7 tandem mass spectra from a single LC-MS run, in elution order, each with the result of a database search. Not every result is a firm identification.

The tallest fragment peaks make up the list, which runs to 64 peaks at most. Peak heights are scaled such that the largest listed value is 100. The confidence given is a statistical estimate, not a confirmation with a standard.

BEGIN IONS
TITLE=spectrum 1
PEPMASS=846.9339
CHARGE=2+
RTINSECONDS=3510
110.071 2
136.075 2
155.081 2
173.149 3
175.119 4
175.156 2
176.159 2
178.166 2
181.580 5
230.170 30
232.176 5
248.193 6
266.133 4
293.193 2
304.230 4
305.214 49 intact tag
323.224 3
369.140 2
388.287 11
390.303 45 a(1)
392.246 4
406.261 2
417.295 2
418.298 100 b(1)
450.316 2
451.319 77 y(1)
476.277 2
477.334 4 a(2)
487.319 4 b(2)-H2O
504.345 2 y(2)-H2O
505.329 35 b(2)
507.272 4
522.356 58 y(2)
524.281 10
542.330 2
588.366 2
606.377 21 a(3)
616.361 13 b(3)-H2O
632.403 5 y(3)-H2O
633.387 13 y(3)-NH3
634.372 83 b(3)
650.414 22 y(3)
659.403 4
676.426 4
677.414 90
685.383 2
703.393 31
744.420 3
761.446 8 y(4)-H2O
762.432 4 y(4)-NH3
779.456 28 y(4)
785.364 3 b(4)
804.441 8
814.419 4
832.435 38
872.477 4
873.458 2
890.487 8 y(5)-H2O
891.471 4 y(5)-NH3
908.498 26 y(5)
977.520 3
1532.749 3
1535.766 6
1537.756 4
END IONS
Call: (+304.21)-LSEC(+47.98)EEQAK(+304.21)
ID confidence: 90%
Modifications: a TMTpro tag on the N-terminus, trioxidation on C4 and a TMTpro tag on K9
Theoretical neutral mass: 1691.8533 Da
Precursor error: -0.0 ppm
Explained intensity: 65%
Backbone bonds with an ion: 8 of 8

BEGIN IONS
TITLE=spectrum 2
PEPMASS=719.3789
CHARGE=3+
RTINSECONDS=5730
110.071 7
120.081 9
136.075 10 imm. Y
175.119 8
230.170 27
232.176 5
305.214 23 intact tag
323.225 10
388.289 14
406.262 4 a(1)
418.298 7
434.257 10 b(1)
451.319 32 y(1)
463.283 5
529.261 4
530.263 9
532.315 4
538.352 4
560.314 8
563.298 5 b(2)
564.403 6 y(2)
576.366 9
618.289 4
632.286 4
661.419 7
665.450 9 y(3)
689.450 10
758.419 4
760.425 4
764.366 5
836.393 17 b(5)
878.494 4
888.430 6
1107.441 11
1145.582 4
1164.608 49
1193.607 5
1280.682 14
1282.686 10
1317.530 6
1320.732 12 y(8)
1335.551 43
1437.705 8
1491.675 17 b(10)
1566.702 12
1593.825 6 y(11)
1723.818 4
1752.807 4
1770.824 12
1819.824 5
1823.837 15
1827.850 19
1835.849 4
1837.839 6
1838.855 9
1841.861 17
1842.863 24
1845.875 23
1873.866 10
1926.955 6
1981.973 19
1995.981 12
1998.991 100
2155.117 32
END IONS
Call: (+304.21)-EEASDYLELDTIK(+304.21) plus a sodium ion in place of a proton (+21.982 Da), site not determined
ID confidence: 90%

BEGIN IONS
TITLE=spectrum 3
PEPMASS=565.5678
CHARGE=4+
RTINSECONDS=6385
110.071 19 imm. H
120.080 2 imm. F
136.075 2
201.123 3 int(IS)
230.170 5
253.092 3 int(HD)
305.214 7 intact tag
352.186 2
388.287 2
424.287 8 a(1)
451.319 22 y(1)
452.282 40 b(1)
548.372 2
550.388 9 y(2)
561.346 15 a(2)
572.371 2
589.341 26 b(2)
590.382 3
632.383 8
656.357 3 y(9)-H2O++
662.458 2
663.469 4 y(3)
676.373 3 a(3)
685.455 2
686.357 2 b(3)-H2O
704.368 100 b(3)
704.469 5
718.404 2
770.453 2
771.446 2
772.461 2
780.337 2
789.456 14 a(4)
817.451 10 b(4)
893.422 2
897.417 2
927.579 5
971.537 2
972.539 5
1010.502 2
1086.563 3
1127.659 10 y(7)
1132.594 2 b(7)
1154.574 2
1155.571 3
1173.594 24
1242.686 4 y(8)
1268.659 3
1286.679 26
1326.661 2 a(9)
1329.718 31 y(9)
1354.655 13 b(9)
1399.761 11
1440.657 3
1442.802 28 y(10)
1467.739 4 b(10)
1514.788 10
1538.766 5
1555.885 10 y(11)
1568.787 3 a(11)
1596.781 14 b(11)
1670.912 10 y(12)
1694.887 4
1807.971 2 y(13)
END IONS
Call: (+304.21)-FHDIISDAEIEIVK(+304.21) with a sodium ion in place of a proton (+21.982 Da) (unlocalised)
ID confidence: 90%

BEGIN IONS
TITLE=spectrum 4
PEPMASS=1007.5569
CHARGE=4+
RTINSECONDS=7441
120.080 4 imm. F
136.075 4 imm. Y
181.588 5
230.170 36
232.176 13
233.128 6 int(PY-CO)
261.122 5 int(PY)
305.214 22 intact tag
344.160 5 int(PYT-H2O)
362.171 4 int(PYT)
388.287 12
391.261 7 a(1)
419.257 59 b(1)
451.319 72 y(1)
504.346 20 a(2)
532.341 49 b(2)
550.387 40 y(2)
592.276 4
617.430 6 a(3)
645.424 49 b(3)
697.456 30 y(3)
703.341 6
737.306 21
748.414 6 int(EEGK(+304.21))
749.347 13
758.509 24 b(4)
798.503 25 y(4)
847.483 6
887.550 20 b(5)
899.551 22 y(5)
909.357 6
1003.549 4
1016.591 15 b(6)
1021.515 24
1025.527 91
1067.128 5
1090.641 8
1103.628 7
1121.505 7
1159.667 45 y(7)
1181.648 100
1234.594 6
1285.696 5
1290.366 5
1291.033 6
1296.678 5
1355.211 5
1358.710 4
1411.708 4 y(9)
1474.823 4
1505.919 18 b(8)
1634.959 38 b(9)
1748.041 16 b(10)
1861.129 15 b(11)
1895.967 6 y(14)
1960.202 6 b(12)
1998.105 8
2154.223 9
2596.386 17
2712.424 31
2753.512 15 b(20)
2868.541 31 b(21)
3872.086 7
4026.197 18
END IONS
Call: (+304.21)-NIILEEGK(+304.21)EILVGDVGQTVDDPYTTFVK(+304.21), carrying a sodium ion in place of a proton (+21.982 Da) at an undetermined site
ID confidence: 90%

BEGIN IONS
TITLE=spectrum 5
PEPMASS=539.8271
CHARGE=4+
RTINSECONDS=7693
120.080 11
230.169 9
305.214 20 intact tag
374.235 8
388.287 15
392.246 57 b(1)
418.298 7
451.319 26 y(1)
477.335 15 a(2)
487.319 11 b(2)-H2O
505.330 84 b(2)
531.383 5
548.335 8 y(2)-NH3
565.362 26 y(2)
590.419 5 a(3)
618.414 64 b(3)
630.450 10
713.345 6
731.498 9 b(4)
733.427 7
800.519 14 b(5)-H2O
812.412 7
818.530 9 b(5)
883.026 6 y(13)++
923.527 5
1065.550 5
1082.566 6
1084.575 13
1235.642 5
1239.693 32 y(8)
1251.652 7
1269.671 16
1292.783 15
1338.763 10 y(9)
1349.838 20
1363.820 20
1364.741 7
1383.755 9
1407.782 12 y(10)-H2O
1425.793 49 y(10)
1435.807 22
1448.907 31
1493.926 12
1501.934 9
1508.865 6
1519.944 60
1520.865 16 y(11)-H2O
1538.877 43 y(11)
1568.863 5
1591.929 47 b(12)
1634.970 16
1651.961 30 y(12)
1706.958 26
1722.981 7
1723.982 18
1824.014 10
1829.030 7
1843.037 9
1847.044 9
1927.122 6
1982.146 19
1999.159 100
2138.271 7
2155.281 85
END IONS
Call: (+304.21)-SILLSVPLLVVDNK(+304.21) plus a calcium ion in place of two protons (+37.947 Da), site not determined
ID confidence: 90%

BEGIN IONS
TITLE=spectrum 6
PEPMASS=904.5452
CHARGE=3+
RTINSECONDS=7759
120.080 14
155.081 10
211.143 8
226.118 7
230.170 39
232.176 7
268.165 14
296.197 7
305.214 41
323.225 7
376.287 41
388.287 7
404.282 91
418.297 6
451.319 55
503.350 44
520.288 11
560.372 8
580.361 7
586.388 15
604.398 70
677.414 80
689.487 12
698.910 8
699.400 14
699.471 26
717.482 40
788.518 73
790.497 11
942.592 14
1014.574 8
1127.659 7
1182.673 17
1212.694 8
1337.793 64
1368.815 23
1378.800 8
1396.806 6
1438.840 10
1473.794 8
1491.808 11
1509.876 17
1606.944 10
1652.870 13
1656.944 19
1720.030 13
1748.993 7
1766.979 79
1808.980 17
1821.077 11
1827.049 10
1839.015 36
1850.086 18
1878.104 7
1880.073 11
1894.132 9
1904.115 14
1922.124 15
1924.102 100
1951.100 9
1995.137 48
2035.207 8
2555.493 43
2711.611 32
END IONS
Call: no reliable match

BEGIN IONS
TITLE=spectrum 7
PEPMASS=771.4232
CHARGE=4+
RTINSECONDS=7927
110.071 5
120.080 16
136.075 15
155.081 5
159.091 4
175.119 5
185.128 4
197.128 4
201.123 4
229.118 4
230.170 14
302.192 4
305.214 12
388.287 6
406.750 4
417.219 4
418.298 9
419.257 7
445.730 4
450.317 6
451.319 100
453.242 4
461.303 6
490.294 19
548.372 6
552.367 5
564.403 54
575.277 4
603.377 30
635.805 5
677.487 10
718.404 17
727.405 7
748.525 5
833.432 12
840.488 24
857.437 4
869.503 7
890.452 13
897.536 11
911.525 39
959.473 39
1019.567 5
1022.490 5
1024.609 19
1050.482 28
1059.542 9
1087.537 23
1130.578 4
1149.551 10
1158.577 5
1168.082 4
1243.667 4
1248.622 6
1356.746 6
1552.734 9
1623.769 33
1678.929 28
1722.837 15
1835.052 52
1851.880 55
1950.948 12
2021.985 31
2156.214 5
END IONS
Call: unassigned

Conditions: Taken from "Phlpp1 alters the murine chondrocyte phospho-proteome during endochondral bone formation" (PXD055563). The sample under study is from Mus musculus. Recorded for this sample: material: chondrocytes; extract: total protein (unenriched); fraction: 03. Enzyme: trypsin. The measurements were made on Orbitrap Fusion Lumos.